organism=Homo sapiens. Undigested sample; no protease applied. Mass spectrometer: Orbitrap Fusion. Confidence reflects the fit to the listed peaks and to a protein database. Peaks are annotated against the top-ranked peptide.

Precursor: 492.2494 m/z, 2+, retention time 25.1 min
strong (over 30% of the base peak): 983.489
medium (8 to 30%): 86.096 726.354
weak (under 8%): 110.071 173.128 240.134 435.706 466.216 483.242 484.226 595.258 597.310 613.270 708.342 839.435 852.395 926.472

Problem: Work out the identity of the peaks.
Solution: 86.096 L/I immonium, 110.071 H immonium, 240.134 b3-H2O, 466.216 GRHD internal, 483.242 parent-H2O^2+, 597.310 y5, 708.342 y6-H2O, 726.354 y6, 839.435 y7, 852.395 b8, 926.472 y8, 983.489 parent

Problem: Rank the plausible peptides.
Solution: GSIEGRHDL (confident)

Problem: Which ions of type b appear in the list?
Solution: b8.

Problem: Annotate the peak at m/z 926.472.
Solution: m/z 926.472 is labelled y8, which refers to the last 8 residues (SIEGRHDL), charge 1+.

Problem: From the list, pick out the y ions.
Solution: y5, y6, y7 and y8.

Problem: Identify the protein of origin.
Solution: Periodic tryptophan protein 2 homolog (PWP2, Q15269), residues 579 to 587.